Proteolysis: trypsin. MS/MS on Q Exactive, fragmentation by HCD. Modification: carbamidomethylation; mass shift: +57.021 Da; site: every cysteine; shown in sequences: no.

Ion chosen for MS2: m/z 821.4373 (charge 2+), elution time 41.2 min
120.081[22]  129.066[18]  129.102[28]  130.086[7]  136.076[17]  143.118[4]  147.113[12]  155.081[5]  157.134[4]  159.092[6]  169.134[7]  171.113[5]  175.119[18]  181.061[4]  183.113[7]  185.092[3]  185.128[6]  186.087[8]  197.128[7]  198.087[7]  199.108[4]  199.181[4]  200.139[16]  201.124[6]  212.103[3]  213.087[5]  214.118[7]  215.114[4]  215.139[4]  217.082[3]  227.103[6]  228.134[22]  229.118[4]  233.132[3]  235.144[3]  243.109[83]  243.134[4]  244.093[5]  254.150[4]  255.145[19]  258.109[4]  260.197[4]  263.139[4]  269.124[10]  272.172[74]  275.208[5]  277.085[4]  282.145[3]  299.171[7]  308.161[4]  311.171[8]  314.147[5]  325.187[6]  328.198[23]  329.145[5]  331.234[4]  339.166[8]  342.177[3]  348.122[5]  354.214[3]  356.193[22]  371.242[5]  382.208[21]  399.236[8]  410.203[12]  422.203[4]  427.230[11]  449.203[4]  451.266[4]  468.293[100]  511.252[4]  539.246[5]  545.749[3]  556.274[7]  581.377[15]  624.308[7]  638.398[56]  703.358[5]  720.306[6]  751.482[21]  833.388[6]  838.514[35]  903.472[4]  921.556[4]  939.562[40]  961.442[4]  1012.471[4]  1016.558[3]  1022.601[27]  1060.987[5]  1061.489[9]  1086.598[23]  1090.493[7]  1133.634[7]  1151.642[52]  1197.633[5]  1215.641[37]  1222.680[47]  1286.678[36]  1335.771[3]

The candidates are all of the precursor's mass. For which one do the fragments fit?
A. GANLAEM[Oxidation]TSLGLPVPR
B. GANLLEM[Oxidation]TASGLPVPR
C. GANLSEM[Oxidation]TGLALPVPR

Choice A, GANLAEM[Oxidation]TSLGLPVPR.

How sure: high, 99%
Interpreted peaks: 129.066 [b(2)], 143.118 [int LG-CO], 157.134 [int LA-CO], 169.134 [int PV-CO], 171.113 [int LG], 175.119 [y(1)], 183.113 [int SL-H2O], 185.128 [int LA], 186.087 [int AN], 197.128 [int PV], 200.139 [int NL-CO], 201.124 [int SL], 215.114 [a(3)], 228.134 [int NL], 243.109 [b(3)], 255.145 [y(2)-NH3], 272.172 [y(2)], 277.085 [int EM[Oxidation]], 299.171 [int ANL], 328.198 [a(4)], 339.166 [b(4)-NH3], 348.122 [int AEM[Oxidation]], 354.214 [y(3)-NH3], 356.193 [b(4)], 371.242 [y(3)], 399.236 [a(5)], 410.203 [b(5)-NH3], 427.230 [b(5)], 449.203 [int M[Oxidation]TSL], 451.266 [y(4)-NH3], 468.293 [y(4)], 539.246 [b(6)-NH3], 556.274 [b(6)], 581.377 [y(5)], 638.398 [y(6)], 751.482 [y(7)], 838.514 [y(8)], 921.556 [y(9)-H2O], 939.562 [y(9)], 1022.601 [y(10)-CH4SO], 1061.489 [b(11)], 1086.598 [y(10)], 1151.642 [y(11)-CH4SO], 1197.633 [y(11)-H2O], 1215.641 [y(11)], 1222.680 [y(12)-CH4SO], 1286.678 [y(12)], 1335.771 [y(13)-CH4SO]